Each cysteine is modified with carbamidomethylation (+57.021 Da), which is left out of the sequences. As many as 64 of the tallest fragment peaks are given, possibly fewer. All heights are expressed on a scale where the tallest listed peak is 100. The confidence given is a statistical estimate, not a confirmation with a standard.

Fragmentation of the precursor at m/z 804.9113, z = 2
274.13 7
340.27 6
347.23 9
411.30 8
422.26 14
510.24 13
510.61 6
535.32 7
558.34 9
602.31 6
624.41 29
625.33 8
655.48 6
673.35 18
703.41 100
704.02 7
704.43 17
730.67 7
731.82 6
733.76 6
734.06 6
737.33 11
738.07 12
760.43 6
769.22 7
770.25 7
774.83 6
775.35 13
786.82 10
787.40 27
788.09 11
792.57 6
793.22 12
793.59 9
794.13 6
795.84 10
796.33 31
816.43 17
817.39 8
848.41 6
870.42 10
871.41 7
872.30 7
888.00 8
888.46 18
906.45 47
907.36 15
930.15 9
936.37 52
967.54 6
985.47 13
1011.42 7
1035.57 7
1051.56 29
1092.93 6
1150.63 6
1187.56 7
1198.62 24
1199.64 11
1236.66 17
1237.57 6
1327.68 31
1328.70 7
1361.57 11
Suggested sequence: APIEFDQAINYVTK, 99%
Calculated mass: 1607.8195 Da
Precursor mass error: -7.1 ppm
Bonds covered: 9 of 13
Peak annotations: [(347.23, "y3"), (510.24, "y4"), (624.41, "y5"), (737.33, "y6"), (936.37, "y8"), (1051.56, "y9"), (1198.62, "y10"), (1327.68, "y11"), (411.30, "b4"), (558.34, "b5"), (673.35, "b6"), (985.47, "b9"), (1361.57, "b12"), (760.43, "y13-H2O^2"), (967.54, "b9-H2O"), (796.33, "parent-H2O^2"), (625.33, "y5 M+1"), (1199.64, "y10 M+1"), (1328.70, "y11 M+1")]

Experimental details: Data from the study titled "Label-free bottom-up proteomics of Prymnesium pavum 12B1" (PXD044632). The sample is from Prymnesium parvum. Sample conditions: strain: 12B1; material: lyophilized cell pellet; extract: tryptic peptides (urea/SDS lysate). Cleavage enzyme: trypsin. The fragmentation method was CID, and the measurements were made on Orbitrap Fusion. The fragment scans are low resolution (about ±0.5 m/z).